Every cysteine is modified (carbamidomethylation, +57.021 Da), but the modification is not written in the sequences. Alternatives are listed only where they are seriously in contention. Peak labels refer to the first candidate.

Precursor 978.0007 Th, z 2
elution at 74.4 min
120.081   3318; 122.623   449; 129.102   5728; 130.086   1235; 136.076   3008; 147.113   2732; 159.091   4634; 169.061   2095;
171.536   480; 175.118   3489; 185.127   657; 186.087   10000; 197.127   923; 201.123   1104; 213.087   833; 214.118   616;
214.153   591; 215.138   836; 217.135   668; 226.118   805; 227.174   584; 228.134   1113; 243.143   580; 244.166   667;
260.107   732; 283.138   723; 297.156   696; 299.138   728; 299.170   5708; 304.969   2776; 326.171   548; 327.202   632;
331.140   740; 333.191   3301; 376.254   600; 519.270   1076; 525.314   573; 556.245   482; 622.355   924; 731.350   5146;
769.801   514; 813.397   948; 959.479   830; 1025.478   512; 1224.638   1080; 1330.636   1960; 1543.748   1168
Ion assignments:
- y1 +K, 147.113
- y2 +W, 333.191
- y3 +W, 519.270
- y5 +PD, 731.350
- y10, 1330.636
- y12 +NV, 1543.748
- b2 +GQ, 186.087
- b3 +I, 299.170
- y1-18, 129.102
- y1-17, 130.086
- b2-17, 169.061
- int DP, 213.087
- int NV, 214.118
- int II, 227.174
- int IN, 228.134
- int NK, 243.143
- int INV, 327.202
- W immonium, 159.091
Sequences that fit: {"GQIINVLNKEDPDWWK": "99%"}
Mods: none | Theoretical neutral mass: 1953.9949 Da | Precursor error: -4.1 ppm | Matched intensity: 62% | Bonds covered: 8 of 15 | From protein: Intersectin-1 (Itsn1, Q9Z0R4) | Residues: 1172-1187 | Observed mass: 1953.987 Da

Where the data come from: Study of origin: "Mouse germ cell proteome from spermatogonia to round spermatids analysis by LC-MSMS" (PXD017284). Biological source: Mus musculus. Proteolytic enzyme: trypsin. For these measurements the instrument was Q Exactive HF and fragmentation was done by HCD.